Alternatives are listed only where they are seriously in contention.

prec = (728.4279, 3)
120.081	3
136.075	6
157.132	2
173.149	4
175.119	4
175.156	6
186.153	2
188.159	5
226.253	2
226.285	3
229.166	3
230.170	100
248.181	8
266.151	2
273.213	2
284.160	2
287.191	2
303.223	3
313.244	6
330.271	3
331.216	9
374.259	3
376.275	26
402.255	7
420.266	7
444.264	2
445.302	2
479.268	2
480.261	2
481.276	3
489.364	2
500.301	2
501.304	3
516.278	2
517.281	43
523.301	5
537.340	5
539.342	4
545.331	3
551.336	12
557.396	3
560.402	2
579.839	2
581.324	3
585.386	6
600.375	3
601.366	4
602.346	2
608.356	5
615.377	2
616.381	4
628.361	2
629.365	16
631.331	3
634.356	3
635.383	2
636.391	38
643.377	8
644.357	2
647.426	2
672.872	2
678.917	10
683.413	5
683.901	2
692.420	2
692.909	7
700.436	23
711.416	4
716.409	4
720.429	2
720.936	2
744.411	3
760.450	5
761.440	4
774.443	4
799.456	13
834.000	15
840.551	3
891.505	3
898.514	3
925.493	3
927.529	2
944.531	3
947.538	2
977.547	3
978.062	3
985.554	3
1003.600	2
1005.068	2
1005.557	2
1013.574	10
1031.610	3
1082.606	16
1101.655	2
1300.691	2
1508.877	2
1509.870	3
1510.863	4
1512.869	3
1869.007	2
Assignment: (+229.16)-TAN(+0.98)GGLK(+229.16)PSVYPYK(+229.16)
Confidence: 99%
Calculated monoisotopic mass: 2182.2606 Da
Explained intensity: 57%
Backbone bonds with an ion: 12 of 13
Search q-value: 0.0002
Measured neutral mass: 2182.262 Da
Order taken from the database: none
Marked peaks: 376.275 -> y1 | 539.342 -> y2 | 636.391 -> y3 | 799.456 -> y4 | 898.514 -> y5 | 985.554 -> y6 | 1082.606 -> y7 | 720.429 -> y8++ | 834.000 -> y11++ | 891.505 -> y12++ | 331.216 -> b1 | 402.255 -> b2 | 517.281 -> b3 | 631.331 -> b5 | 744.411 -> b6 | 1101.655 -> b7 | 551.336 -> b7++ | 643.377 -> b9++ | 692.909 -> b10++ | 774.443 -> b11++ | 683.901 -> b10-H2O++ | 303.223 -> a1 | 374.259 -> a2 | 716.409 -> a6 | 266.151 -> internal PSV-H2O | 284.160 -> internal PSV | 136.075 -> imm Y | 230.170 -> tag ion | 720.936 -> y8++ 13C

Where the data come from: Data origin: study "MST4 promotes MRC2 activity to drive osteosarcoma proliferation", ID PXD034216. Source species: Homo sapiens. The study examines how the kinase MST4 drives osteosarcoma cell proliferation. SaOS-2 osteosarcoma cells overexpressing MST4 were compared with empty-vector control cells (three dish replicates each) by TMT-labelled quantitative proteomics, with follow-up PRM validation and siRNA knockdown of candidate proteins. Sample conditions: strain: SaOS-2; material: osteosarcoma cells; tmt mix: MST4 overexpression and empty vector control, three replicates each. The peptides come from proteins digested with trypsin. The mass spectrometer used was Orbitrap Fusion, with HCD as the fragmentation method.